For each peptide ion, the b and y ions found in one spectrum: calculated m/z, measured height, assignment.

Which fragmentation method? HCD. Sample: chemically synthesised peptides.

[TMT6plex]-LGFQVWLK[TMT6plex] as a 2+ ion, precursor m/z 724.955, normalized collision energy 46
343.254 39 b1
376.276 58 y1
400.276 52 b2
489.360 34 y2
547.344 53 b3
675.403 100 b4
774.471 33 b5
902.566 2 y5
960.550 7 b6
1073.635 2 b7
1106.656 2 y7

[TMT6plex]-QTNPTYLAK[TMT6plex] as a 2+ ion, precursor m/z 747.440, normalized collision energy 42
358.229 98 b1
376.276 100 y1
447.313 76 y2
459.276 45 b2
560.397 45 y3
573.319 80 b3
670.372 10 b4
723.460 26 y4
771.420 24 b5
824.508 13 y5
921.561 54 y6
934.483 23 b6
1035.604 13 y7
1047.567 16 b7
1136.651 12 y8

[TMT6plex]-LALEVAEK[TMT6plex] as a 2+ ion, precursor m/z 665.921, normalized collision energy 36
343.254 92 b1
376.276 65 y1
414.291 69 b2
505.318 26 y2
527.375 36 b3
576.355 54 y3
656.418 78 b4
675.424 45 y4
755.486 38 b5
804.466 43 y5
826.524 25 b6
917.551 33 y6
955.566 24 b7
988.588 100 y7

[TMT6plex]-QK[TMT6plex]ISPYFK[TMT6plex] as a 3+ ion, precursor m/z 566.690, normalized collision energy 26
358.247 17 b2(2+)
376.276 10 y1
392.234 3 y4(2+)
414.789 41 b3(2+)
435.750 3 y5(2+)
458.305 100 b4(2+)
523.344 12 y2
588.363 16 b6(2+)
661.897 7 b7(2+)
670.921 16 y7(2+)
686.407 5 y3
783.460 50 y4
828.571 5 b3
870.492 24 y5
915.603 5 b4
983.576 5 y6

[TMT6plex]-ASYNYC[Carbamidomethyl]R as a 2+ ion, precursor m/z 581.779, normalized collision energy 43
175.119 73 y1
301.207 32 b1
335.150 11 y2
388.239 50 b2
498.213 11 y3
551.303 50 b3
612.256 10 y4
665.346 100 b4
775.319 8 y5
828.409 19 b5
862.351 22 y6

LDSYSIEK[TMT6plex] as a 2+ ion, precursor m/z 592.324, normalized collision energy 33
229.118 31 b2
316.150 29 b3
376.276 39 y1
434.753 1 y5(2+)
479.214 1 b4
505.318 100 y2
566.246 3 b5
618.402 44 y3
705.434 76 y4
868.498 10 y5
955.530 9 y6
1070.557 3 y7

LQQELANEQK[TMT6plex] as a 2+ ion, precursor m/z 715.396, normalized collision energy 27
242.150 48 b2
370.208 23 b3
376.276 42 y1
466.274 7 y6(2+)
499.251 33 b4
504.334 51 y2
594.825 43 y8(2+)
612.335 17 b5
633.377 39 y3
683.372 22 b6
747.420 76 y4
818.457 100 y5
926.458 8 b8
931.541 44 y6
1060.584 30 y7
1188.642 26 y8

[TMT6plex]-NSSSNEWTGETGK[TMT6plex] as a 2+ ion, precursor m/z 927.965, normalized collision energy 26
344.213 48 b1
376.276 26 y1
431.245 38 b2
433.297 47 y2
518.277 25 b3
534.345 75 y3
605.309 21 b4
663.387 14 y4
719.352 28 b5
720.409 72 y5
821.457 81 y6
848.395 100 b6
1007.536 83 y7
1034.474 56 b7
1135.522 45 b8
1136.578 29 y8
1192.543 10 b9
1250.621 17 y9
1321.586 52 b10
1337.653 25 y10
1422.633 18 b11
1424.686 24 y11
1511.718 26 y12

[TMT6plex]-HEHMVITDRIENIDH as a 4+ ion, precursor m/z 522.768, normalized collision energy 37
156.077 100 y1
184.118 1 b1(2+)
248.639 2 b2(2+)
271.104 16 y2
317.169 64 b3(2+)
367.229 18 b1
382.689 20 b4(2+)
384.188 2 y3
432.223 10 b5(2+)
448.733 3 y7(2+)
450.238 1 b9(3+)
488.765 2 b6(2+)
496.272 32 b2
530.947 2 b11(3+)
531.600 4 y13(3+)
556.770 5 y9(2+)
568.961 2 b12(3+)
613.312 10 y10(2+)
633.331 20 b3
644.998 7 b14(3+)
662.846 11 y11(2+)
728.367 7 y12(2+)
764.371 2 b4
795.917 3 b11(2+)
852.938 4 b12(2+)
1112.533 2 y9